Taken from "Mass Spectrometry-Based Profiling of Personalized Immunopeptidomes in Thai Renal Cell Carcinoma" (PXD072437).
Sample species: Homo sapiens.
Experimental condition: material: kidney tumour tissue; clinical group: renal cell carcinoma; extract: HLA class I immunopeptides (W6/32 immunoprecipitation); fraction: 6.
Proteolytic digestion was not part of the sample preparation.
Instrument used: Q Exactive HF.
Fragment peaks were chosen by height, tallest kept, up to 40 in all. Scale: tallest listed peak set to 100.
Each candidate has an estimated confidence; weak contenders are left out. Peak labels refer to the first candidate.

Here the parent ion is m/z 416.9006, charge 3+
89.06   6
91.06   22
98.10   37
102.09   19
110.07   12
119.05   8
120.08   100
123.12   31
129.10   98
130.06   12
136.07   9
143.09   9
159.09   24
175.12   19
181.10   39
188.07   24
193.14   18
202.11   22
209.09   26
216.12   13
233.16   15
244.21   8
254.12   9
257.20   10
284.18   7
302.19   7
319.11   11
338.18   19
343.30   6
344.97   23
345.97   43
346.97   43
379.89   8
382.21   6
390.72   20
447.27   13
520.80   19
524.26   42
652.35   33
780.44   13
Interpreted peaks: y1+ 175.12, y2+ 338.18, y3+ 524.26, y4+ 652.35, y5+ 780.44, y5++ 390.72, y6++ 447.27, y7++ 520.80, y8+++ 379.89, b2+ 209.09, y3-NH3++ 254.12, y5-NH3++ 382.21, a2+ 181.10, internal KK 257.20, immonium F 120.08, immonium Y 136.07, immonium W 159.09
Peptide: [Gln->pyro-Glu]-QPFLKKWYR
Probability correct: 99%
PTMs: cyclisation to pyroglutamate on the N-terminus; Error: -1.2 ppm; Backbone bonds with an ion: 8 of 8; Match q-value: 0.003; Protein match: Interferon-induced helicase C domain-containing protein 1 (IFIH1, Q9BYX4); Taxon: Homo sapiens; Observed mass: 1247.680 Da